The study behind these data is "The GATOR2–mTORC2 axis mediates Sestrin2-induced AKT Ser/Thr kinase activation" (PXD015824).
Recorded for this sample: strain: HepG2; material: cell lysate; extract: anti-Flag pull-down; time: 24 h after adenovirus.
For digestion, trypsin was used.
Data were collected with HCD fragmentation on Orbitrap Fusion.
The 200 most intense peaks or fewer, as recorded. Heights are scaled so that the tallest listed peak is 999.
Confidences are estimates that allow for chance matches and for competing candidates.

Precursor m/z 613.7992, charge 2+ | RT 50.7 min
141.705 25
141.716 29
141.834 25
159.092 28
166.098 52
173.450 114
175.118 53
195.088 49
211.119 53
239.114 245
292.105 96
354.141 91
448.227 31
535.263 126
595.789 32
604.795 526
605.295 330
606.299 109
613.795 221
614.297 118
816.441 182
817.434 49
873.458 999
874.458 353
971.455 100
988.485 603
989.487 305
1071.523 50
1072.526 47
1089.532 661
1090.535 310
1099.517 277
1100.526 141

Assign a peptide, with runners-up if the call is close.
  HTDGPLASSWR (99%)

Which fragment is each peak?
{"175.118": "y1", "448.227": "y3", "535.263": "y4", "816.441": "y7", "873.458": "y8", "988.485": "y9", "1089.532": "y10", "239.114": "b2", "354.141": "b3", "971.455": "y9-NH3", "1071.523": "y10-H2O", "211.119": "a2", "604.795": "precursor-H2O²⁺", "613.795": "precursor²⁺", "159.092": "imm(W)", "605.295": "precursor-H2O²⁺+i", "614.297": "precursor²⁺+i", "874.458": "y8+i", "989.487": "y9+i", "1072.526": "y10-H2O+i", "1090.535": "y10+i"}

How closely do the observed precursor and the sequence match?
Since the calculated m/z is 613.7993, the error works out to -0.1 ppm.

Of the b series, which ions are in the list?
b2 and b3.